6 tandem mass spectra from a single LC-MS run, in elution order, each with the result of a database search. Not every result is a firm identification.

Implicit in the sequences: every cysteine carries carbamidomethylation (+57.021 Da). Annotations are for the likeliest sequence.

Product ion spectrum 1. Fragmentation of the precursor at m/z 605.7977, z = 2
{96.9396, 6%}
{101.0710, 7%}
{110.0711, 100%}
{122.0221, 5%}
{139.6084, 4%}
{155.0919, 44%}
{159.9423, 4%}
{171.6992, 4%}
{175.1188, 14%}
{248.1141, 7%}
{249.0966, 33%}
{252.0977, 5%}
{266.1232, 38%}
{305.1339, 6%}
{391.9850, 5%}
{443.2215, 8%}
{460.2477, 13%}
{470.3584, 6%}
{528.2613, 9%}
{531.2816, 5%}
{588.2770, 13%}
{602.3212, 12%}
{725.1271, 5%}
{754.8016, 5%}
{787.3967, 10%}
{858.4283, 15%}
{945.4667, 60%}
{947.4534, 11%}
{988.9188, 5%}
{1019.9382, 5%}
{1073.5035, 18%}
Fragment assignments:
mz,ion
175.1188,y1 +R
460.2477,y4 +PTS
531.2816,y5 +A
602.3212,y6 +A
787.3967,y8 +GQ
858.4283,y9 +A
945.4667,y10 +S
266.1232,b2 +HQ
305.1339,b6(2+)
443.2215,y4-NH3
528.2613,y11-H2O(2+)
248.1141,b2-H2O
249.0966,b2-NH3
101.0710,imm. Q
110.0711,imm. H
Suggested sequence: HQSAGQAAPTSR
Match confidence: firm
Modifications: none; Formula: C48H79N19O18; Cleavages seen: 7 of 11; Taxon: Nitrospira moscoviensis; Observed mass: 1209.581 Da

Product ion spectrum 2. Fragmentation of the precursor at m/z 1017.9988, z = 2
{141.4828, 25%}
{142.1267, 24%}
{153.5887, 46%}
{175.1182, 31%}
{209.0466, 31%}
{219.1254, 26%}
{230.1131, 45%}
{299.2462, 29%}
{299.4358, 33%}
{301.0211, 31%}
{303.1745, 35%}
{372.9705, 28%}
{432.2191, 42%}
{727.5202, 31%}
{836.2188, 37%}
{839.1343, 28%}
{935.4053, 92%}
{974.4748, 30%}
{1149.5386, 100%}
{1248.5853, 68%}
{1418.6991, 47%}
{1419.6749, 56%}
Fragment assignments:
mz,ion
175.1182,y1 +R
303.1745,y2 +Q
432.2191,y3 +E
935.4053,y8
1149.5386,y10 +TL
1248.5853,y11 +V
1418.6991,y13 +AV
230.1131,int. TQ
Suggested sequence: GETQSLAVVTLGTTEDEQR with an M+1 precursor
Match confidence: good
Modifications: none; Formula: C83H140N24O35; Cleavages seen: 7 of 18; Taxon: Nitrospira moscoviensis; Observed mass: 2033.983 Da (M+1 peak)

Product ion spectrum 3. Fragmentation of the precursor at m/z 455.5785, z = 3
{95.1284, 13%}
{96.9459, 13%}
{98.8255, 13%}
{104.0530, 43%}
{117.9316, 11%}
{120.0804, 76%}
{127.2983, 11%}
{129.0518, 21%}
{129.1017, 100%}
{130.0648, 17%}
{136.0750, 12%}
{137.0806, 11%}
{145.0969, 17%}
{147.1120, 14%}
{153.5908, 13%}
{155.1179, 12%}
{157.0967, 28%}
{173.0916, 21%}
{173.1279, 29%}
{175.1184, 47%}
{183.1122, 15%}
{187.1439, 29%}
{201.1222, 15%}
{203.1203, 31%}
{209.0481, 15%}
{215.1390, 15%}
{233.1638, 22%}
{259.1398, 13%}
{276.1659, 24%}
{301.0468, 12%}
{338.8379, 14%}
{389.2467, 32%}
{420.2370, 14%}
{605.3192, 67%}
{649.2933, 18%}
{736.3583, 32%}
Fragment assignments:
mz,ion
175.1184,y1 +R
276.1659,y2 +T
389.2467,y3 +I
605.3192,y5 +SE
736.3583,y6 +M
157.0967,b2 +GV
259.1398,y2-NH3
129.1017,a2
145.0969,int. TA-CO
173.0916,int. TA
173.1279,int. VT-CO
183.1122,int. VT-H2O
187.1439,int. IT-CO
201.1222,int. VT
215.1390,int. IT
104.0530,imm. M
Suggested sequence: GVVTASLMSEITR with an M+1 precursor
Match confidence: firm
Modifications: none; Formula: C57H102N16O20S; Cleavages seen: 6 of 12; Taxon: Nitrospira moscoviensis; Observed mass: 1363.714 Da (M+1 peak)

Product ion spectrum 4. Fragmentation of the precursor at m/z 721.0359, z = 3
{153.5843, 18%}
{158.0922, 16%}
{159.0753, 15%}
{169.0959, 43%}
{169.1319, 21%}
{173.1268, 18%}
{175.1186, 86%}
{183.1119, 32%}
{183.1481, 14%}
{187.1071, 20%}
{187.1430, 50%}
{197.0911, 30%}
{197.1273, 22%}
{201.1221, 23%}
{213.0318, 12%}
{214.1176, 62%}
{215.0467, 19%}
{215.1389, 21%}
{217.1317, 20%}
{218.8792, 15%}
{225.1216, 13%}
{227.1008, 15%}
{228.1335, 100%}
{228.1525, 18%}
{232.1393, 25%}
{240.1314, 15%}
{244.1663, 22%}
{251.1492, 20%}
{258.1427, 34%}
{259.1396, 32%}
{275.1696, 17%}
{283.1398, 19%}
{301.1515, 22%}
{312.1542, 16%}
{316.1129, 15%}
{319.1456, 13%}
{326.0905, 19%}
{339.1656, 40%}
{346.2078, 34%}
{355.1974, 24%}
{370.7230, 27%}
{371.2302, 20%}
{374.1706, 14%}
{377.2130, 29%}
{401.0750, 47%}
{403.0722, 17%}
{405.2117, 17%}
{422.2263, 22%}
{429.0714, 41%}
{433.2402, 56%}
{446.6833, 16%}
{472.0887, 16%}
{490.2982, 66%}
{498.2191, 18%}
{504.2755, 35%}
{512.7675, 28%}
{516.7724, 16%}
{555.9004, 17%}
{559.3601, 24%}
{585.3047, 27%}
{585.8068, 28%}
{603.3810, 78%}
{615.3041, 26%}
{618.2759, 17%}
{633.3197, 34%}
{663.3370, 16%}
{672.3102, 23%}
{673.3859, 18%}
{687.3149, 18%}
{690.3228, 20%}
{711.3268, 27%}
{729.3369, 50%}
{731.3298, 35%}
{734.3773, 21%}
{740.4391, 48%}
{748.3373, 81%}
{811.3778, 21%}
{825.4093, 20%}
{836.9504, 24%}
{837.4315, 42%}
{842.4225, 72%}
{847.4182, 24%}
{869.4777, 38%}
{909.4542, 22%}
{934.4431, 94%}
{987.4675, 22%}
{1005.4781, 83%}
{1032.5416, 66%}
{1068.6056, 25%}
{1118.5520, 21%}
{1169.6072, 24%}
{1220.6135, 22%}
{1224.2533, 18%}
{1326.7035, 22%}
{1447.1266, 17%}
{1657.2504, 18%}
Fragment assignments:
mz,ion
275.1696,y2 +QK
346.2078,y3 +A
433.2402,y4 +S
504.2755,y5 +A
633.3197,y6 +E
748.3373,y7 +D
847.4182,y8 +V
934.4431,y9 +S
1005.4781,y10 +A
1118.5520,y11 +I
228.1335,b2 +IN
672.3102,b6
729.3369,b7 +G
842.4225,b8 +I
258.1427,y2-NH3
615.3041,y6-H2O
987.4675,y10-H2O
711.3268,b7-H2O
316.1129,int. DEA
371.2302,int. TGIV
Suggested sequence: INVEDTGIVTIASVDEASAQK with an M+1 precursor
Match confidence: firm
Modifications: none; Formula: C91H154N24O36; Cleavages seen: 14 of 20; Taxon: Nitrospira moscoviensis; Observed mass: 2160.086 Da (M+1 peak)

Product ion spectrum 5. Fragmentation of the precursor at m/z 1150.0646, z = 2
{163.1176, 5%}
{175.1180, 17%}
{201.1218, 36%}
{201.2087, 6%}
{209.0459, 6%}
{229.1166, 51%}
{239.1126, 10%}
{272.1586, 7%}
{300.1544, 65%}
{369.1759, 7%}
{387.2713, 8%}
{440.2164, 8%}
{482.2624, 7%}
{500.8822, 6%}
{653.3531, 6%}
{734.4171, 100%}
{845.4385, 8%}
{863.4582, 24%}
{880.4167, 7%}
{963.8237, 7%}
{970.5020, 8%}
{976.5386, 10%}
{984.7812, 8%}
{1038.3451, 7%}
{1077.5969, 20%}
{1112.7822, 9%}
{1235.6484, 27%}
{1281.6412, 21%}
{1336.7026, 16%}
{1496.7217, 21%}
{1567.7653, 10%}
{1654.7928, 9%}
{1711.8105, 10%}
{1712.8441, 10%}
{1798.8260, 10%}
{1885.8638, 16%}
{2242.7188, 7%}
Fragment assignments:
mz,ion
175.1180,y1 +R
387.2713,y3 +VL
734.4171,y6 +PSY
863.4582,y7 +E
976.5386,y8 +L
1077.5969,y9 +T
1235.6484,y11 +SA
1336.7026,y12 +T
1496.7217,y13 +C
1567.7653,y14 +A
1654.7928,y15 +S
1711.8105,y16 +G
1798.8260,y17 +S
1885.8638,y18 +S
229.1166,b2 +DI
300.1544,b3 +A
845.4385,y7-H2O
482.2624,b5-H2O
201.1218,a2
272.1586,a3
Suggested sequence: DIALSSGSACTSATLEPSYVLR with an M+1 precursor
Match confidence: firm
Modifications: only the fixed ones; Formula: C97H160N26O36S; Cleavages seen: 16 of 21; Taxon: Nitrospira moscoviensis; Observed mass: 2298.115 Da (M+1 peak)

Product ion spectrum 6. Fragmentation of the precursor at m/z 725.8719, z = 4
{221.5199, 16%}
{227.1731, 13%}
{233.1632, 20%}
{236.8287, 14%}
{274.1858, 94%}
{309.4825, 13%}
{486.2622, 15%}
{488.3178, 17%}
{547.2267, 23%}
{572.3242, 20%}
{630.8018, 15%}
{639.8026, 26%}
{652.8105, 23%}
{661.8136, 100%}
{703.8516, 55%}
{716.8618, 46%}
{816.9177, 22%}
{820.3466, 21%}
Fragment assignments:
mz,ion
274.1858,y2 +VR
486.2622,y4 +PD
816.9177,y14(2+)
572.3242,b5
Suggested sequence: AHHILYQGFSLLTANRDVFTEPDVR with an M+1 precursor
Match confidence: tentative
Other candidates: AHHILYQ[Deamidated]GFSLLTANRDVFTEPDVR (speculative)
Observed mass: 2899.458 Da (M+1 peak)

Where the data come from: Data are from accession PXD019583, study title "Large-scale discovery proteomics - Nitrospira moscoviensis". Sample source (organism): Nitrospira moscoviensis. Experimental condition: run type: fraction series; strain: M-1; genome: NZ_CP011801.1; material: cells; medium: NOB mineral salts medium with nitrite; setting: membrane bioreactor, steady state; extract: soluble protein fraction, high pH reversed-phase fractionated; fraction: high pH fraction 8. Protease: trypsin. Spectrometer: Q Exactive.